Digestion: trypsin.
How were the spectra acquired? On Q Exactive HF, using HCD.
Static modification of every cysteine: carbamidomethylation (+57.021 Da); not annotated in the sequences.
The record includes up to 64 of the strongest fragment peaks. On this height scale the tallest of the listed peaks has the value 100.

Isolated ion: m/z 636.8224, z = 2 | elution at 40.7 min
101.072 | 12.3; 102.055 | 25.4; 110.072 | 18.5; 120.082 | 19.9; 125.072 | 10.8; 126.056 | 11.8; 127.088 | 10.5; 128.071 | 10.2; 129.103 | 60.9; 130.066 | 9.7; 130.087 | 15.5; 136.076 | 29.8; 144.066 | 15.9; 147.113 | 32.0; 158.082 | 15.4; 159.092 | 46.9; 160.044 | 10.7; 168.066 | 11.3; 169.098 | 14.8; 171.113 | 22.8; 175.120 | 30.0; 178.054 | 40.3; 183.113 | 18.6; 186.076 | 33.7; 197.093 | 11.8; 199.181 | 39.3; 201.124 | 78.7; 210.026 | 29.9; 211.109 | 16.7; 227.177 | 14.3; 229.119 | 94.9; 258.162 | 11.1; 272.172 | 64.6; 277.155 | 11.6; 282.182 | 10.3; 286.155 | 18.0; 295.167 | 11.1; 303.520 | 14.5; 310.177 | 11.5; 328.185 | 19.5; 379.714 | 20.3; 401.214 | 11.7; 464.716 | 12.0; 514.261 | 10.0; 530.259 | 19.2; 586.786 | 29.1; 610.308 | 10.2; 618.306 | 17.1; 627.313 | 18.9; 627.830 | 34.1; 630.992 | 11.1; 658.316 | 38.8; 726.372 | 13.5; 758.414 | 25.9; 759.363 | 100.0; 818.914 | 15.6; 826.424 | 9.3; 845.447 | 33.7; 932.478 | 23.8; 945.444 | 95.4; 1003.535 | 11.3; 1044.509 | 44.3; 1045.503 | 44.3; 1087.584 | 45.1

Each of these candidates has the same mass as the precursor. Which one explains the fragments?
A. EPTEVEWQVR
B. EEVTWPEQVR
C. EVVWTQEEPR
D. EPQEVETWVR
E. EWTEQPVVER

Choose C, EVVWTQEEPR.

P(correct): 0.90
Explained peaks: 101.072 is Imm-Q | 102.055 is a1 | 159.092 is Imm-W | 175.120 is y1 | 201.124 is a2 | 211.109 is b2-H2O | 229.119 is b2 | 258.162 is int VW-CO | 272.172 is y2 | 286.155 is int VW | 310.177 is b3-H2O | 328.185 is b3 | 401.214 is y3 | 464.716 is y7-NH3^2 | 514.261 is b4 | 530.259 is y4 | 658.316 is y5 | 759.363 is y6 | 945.444 is y7 | 1044.509 is y8